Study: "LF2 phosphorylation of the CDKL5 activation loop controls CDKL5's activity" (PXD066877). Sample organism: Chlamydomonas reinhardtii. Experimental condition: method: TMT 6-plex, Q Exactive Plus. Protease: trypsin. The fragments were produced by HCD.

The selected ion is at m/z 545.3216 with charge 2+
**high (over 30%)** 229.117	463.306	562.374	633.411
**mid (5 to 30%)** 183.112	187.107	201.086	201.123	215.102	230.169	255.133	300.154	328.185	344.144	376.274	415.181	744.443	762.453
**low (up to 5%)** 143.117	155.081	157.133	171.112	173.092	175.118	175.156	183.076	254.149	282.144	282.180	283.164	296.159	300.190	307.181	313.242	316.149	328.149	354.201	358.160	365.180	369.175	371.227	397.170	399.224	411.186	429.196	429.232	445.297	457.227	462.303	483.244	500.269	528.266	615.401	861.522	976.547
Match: IDVEAVSK(tmt) [99%]
Modified residues: a TMT 6/10/11-plex tag on K8
Calculated mass: 1088.6280 Da
Precursor error: +0.6 ppm
Explained intensity: 91%
Backbone bonds with an ion: 7 of 7
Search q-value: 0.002
Organism: Chlamydomonas reinhardtii
Neutral mass: 1088.629 Da
Order taken from the database: none
Ion assignments: 143.117 int(AV-CO), 171.112 int(AV), 173.092 int(EA-CO), 183.076 int(EA-H2O), 187.107 int(VS), 201.086 int(EA), 201.123 a2, 215.102 int(DV), 229.117 b2, 230.169 cleaved tag, 282.144 int(VEA-H2O), 300.154 int(VEA), 300.190 a3, 328.185 b3, 344.144 int(DVE), 376.274 y1, 399.224 int(VEAV), 415.181 int(DVEA), 429.232 a4, 445.297 y2-H2O, 457.227 b4, 463.306 y2, 500.269 a5, 528.266 b5, 562.374 y3, 615.401 y4-H2O, 633.411 y4, 744.443 y5-H2O, 762.453 y5, 861.522 y6, 976.547 y7